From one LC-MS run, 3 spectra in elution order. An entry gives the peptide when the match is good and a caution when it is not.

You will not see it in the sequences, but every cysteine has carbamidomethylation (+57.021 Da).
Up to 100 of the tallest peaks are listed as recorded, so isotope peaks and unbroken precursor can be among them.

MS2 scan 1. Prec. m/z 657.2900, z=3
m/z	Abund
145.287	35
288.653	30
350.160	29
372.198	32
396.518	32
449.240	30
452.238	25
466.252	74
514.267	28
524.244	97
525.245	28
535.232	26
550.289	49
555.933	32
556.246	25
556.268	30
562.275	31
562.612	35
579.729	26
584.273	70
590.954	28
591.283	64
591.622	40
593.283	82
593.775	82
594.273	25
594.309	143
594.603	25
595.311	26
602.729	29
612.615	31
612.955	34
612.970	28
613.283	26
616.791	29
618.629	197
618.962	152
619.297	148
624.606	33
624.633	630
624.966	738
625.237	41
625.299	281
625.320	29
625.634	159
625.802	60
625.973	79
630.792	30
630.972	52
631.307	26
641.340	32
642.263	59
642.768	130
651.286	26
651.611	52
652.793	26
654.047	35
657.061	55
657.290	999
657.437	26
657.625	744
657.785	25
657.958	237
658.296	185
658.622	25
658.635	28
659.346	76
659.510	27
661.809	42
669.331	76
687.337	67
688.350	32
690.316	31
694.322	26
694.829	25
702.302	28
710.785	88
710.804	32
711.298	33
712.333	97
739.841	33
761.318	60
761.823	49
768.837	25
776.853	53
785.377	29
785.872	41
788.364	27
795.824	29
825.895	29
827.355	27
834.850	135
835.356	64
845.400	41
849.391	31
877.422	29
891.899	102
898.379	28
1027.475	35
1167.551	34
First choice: TSIFTHPS(ph)SSGGHQGPHR
Confidence: very low
Other contenders: TSIFTHPSSS(ph)GGHQGPHR [very low]; TSIFTHPSS(ph)SGGHQGPHR [very low]
Annotation (top candidate):
466.25 → y4
594.31 → y5
845.40 → y8
642.26 → y12(2+)
710.80 → y13(2+)
761.32 → y14(2+)
834.85 → y15(2+)
449.24 → b4
550.29 → b5
687.34 → b6
898.38 → b17(2+)
593.28 → y12-H3PO4(2+)
661.81 → y13-H3PO4(2+)
712.33 → y14-H3PO4(2+)
785.87 → y15-H3PO4(2+)
669.33 → b6-H2O
1027.48 → b10-H3PO4
849.39 → b17-H3PO4(2+)
659.35 → a6
624.63 → prec-H3PO4(3+)
651.29 → prec-H2O(3+)
651.61 → prec-NH3(3+)
657.29 → prec(3+)
595.31 → y5 isotope
624.97 → prec-H3PO4(3+) isotope
625.30 → prec-H3PO4(3+) 2nd isotope
625.63 → prec-H3PO4(3+) 3rd isotope
657.63 → prec(3+) isotope
657.96 → prec(3+) 2nd isotope
658.30 → prec(3+) 3rd isotope
761.82 → y14(2+) isotope
835.36 → y15(2+) isotope

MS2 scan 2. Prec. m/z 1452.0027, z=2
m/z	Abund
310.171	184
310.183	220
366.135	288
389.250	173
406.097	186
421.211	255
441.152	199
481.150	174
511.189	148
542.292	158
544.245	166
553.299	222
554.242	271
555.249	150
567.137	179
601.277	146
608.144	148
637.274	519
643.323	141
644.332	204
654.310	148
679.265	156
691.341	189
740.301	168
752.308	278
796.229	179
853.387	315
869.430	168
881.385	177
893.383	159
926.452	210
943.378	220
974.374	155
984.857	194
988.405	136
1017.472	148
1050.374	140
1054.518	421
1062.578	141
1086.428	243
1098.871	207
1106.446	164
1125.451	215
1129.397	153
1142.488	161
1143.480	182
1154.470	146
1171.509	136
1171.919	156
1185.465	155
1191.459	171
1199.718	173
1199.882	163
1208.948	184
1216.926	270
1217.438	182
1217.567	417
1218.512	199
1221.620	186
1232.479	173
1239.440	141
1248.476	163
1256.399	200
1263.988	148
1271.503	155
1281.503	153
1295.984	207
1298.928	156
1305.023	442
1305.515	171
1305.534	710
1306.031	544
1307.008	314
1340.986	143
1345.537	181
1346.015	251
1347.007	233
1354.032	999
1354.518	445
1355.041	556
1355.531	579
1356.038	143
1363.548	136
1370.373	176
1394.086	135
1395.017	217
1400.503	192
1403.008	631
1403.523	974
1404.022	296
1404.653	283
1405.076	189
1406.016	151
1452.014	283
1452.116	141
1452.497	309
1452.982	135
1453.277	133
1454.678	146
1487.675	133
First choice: GLMAGGRPEGQYS(ph)EDEDT(ph)DT(ph)DEYK
Confidence: medium
Other contenders: GLMAGGRPEGQY(ph)S(ph)EDEDTDT(ph)DEYK [very low]
Annotation (top candidate):
310.17 → y2
554.24 → y4
643.32 → b7
869.43 → b9
926.45 → b10
1054.52 → b11
1217.57 → b12
421.21 → y3-H2O
637.27 → y5-H3PO4
752.31 → y6-H3PO4
1199.88 → y18-H2O(2+)
1216.93 → y20-H3PO4(2+)
1403.01 → prec-H3PO4(2+)
1452.01 → prec(2+)
555.25 → y4 isotope

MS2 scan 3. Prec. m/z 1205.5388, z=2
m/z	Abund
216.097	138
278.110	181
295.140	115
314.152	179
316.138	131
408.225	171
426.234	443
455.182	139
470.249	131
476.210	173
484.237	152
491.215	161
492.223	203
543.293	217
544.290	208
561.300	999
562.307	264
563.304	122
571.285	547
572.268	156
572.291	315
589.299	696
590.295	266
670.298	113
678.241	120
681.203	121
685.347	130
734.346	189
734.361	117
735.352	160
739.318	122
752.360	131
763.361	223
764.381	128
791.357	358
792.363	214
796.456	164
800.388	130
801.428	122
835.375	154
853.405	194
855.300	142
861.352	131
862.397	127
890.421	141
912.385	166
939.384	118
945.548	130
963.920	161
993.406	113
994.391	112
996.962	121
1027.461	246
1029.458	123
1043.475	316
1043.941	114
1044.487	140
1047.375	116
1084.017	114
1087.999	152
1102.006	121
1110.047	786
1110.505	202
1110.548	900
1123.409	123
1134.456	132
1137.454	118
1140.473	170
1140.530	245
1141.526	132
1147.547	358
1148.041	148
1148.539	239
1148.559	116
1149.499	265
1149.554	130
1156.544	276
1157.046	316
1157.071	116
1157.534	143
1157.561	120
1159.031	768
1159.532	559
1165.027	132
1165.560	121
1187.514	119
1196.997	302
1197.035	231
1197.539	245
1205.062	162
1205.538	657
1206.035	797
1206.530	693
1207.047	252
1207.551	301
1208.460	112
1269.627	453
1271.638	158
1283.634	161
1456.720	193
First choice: LPNTYPNSSS(ph)PGPGGLGGSVHYAT
Confidence: medium
Other contenders: LPNTYPNSS(ph)SPGPGGLGGSVHYAT [very low]; LPNTYPNS(ph)SSPGPGGLGGSVHYAT [very low]
Annotation (top candidate):
491.22 → y4
590.30 → y5
734.35 → y7
791.36 → y8
1269.63 → y14
426.23 → b4
589.30 → b5
800.39 → b7
1110.51 → b22(2+)
862.40 → y19-H3PO4(2+)
1140.47 → y23-NH3(2+)
408.23 → b4-H2O
571.29 → b5-H2O
572.27 → b5-NH3
1043.48 → b10-H3PO4
1140.53 → b11-H3PO4
561.30 → a5
1156.54 → prec-H3PO4(2+)
1197.04 → prec-NH3(2+)
1205.54 → prec(2+)
476.21 → internal PNTY
562.31 → a5 isotope
572.29 → b5-H2O isotope
735.35 → y7 isotope
792.36 → y8 isotope
1044.49 → b10-H3PO4 isotope
1141.53 → b11-H3PO4 isotope
1157.05 → prec-H3PO4(2+) isotope
1197.54 → prec-NH3(2+) isotope
1206.04 → prec(2+) isotope
1206.53 → prec(2+) 2nd isotope

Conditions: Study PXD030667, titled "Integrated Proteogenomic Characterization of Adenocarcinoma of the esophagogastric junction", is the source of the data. The sample comes from Homo sapiens. The protein sample was treated with trypsin for digestion. Source instrument: autoflex.